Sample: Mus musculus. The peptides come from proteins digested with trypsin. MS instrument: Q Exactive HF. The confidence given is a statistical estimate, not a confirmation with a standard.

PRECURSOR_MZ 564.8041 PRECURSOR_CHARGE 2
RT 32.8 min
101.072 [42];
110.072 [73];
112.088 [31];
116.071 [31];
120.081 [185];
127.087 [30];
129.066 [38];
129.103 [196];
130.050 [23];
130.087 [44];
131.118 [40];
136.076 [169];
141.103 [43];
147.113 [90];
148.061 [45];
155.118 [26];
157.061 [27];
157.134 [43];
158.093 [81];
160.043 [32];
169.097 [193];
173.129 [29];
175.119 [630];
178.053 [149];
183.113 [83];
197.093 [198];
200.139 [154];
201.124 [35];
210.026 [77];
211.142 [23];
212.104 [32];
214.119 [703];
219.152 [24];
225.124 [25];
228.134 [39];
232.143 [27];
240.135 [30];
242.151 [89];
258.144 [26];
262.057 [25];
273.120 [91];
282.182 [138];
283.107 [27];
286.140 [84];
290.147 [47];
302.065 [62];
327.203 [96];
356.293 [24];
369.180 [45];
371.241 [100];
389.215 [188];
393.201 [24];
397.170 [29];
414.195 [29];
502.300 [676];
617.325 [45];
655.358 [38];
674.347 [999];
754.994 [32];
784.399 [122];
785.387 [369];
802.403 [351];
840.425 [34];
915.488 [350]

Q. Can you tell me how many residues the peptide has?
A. Number of residues: 10.

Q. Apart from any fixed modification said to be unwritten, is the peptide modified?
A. Modifications to report: none.

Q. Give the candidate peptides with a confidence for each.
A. VNLQGDIVDR
Probability: 0.99
Also possible: none

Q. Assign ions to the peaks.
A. Imm-Q at 101.072, Imm-R-NH3 at 112.088, y1-NH3 at 158.093, y1 at 175.119, b2-NH3 at 197.093, internal NL-CO at 200.139, b2 at 214.119, internal NL at 228.134, internal LQ at 242.151, y2-NH3 at 273.120, internal GDI at 286.140, y2 at 290.147, b3 at 327.203, y3 at 389.215, y4 at 502.300, y5 at 617.325, y6 at 674.347, y7-H2O at 784.399, y7-NH3 at 785.387, y7 at 802.403, y8 at 915.488